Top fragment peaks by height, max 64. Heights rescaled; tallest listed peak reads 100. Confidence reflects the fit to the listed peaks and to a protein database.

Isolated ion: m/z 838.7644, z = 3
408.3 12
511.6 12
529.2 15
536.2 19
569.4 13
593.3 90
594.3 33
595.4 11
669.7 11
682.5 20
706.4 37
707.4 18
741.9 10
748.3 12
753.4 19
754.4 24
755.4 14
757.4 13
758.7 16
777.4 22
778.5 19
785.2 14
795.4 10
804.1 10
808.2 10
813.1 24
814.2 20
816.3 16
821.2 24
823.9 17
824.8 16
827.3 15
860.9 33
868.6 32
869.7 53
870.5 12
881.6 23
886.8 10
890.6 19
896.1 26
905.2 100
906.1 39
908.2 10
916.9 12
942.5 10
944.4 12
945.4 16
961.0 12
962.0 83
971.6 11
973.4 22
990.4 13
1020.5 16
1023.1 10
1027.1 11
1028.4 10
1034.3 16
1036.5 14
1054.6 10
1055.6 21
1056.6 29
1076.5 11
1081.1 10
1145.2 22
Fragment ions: y3+ (408.3), y4+ (536.2), b6+ (569.4), y5+ (593.3), y5+ isotope (594.3), b7+ (682.5), y6+ (706.4), y6+ isotope (707.4), y7+ (777.4), b17++ (813.1), y16++ (823.9), b9+ (868.6), b18++ (869.7), y17++ (881.6), y8+ (890.6), b19++ (905.2), y18++ (916.9), b20++ (962.0), y20++ (1023.1), y10+ (1076.5)
Likeliest peptide: IIAGDVLADGPSTDLGELALGQNM[Oxidation]K
Assignment confidence: 0.50
Alternative assignments: ILAGDVLADGPSTDLGELALGQNM[Oxidation]K - 0.50
Observed mass: 2513.271 Da

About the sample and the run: The study's record names Bathymodiolus thermophilus and Bathymodiolus azoricus. The digestion used trypsin. Expect fragment mass errors of up to 0.5 m/z.